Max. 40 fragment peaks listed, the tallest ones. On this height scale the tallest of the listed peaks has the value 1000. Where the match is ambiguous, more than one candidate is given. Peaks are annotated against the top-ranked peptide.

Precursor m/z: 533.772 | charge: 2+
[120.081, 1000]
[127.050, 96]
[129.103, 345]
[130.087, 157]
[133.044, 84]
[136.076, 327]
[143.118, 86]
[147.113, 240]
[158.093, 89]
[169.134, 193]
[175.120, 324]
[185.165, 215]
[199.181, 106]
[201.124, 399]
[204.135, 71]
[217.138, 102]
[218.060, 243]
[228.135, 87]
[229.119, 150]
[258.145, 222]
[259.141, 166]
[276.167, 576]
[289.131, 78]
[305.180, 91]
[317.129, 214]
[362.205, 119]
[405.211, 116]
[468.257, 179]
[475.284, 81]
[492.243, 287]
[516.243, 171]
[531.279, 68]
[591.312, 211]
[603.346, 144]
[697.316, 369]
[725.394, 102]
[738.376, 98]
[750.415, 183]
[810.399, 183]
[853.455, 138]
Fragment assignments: 147.113 = y1 +K, 204.135 = y2 +G, 305.180 = y3 +T, 362.205 = y4 +G, 475.284 = y5 +I, 603.346 = y7 +GA, 750.415 = y8 +F, 218.060 = b2 +C(cam)G, 317.129 = b3 +V, 129.103 = y1-18, 130.087 = y1-17, 133.044 = a1, 289.131 = a3, 120.081 = imm F
Likeliest peptide: C(cam)GVFGAIGTGK
Conf.: secure, 99%
Modifications: carbamidomethylation on C1; Molecular formula: C46H75N13O14S; Calculated mass: 1065.5277 Da; Share of listed intensity explained: 38%; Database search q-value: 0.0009; Measured neutral mass: 1065.529 Da; Peptide ends: one end was not made by the enzyme

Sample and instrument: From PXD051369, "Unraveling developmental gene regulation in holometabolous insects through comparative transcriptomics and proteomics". This one is from Bombyx mori. Peptides were generated by digestion with trypsin. Fragmentation was carried out by HCD, with Orbitrap Exploris 480 as the instrument.